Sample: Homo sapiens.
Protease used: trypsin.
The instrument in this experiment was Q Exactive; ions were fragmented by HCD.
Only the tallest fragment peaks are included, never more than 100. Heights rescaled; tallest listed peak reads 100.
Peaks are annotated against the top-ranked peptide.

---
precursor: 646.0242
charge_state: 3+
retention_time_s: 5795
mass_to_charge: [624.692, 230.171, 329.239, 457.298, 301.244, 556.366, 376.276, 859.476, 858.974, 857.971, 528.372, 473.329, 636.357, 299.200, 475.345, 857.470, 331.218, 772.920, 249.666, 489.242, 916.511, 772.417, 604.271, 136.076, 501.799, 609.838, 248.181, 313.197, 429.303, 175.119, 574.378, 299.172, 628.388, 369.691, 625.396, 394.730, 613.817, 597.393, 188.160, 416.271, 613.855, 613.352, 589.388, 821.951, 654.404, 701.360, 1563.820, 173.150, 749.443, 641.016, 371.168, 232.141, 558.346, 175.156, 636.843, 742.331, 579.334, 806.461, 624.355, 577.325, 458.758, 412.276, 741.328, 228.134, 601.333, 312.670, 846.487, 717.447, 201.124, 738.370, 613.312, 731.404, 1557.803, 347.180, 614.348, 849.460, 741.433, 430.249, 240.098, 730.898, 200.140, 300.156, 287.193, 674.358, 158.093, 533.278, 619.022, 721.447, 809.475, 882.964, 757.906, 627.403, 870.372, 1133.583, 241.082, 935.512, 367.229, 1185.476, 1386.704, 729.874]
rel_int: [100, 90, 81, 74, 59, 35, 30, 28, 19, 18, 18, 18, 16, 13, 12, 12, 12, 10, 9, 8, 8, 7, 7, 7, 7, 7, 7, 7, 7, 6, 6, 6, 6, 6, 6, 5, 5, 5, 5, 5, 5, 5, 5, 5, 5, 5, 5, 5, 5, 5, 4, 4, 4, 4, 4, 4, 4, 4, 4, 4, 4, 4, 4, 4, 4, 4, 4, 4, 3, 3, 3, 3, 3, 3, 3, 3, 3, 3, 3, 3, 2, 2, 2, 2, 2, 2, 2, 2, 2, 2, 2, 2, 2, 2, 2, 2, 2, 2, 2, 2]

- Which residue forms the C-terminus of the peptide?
  The residue is lysine (K).

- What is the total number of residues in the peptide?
  Residue count: 12.

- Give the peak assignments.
  376.28 = y1 +K[TMT6plex], 475.35 = y2 +V, 589.39 = y3 +N, 717.45 = y4 +Q, 846.49 = y5 +E, 501.80 = y6²⁺ +R, 609.84 = y8²⁺ +SE, 674.36 = y9²⁺ +E, 730.90 = y10²⁺ +L, 329.24 = b1 +[TMT6plex]-V, 412.28 = b2-CH4SO, 654.40 = b4-CH4SO, 741.43 = b5-CH4SO, 301.24 = a1, 624.69 = precursor-CH4SO³⁺, 230.17 = cleaved tag, 731.40 = y10²⁺+i

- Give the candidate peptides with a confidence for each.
    [TMT6plex]-VM[Oxidation]LESEREQNVK[TMT6plex] | very strong

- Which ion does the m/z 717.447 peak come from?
  Peak m/z 717.447 -> y4: the last 4 residues (QNVK), charge 1+.

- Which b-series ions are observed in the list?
  b1.

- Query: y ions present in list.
  y1, y2, y3, y4, y5, y6, y8, y9 and y10.

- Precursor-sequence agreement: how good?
  Theoretical m/z 646.0240; mass error +0.3 ppm.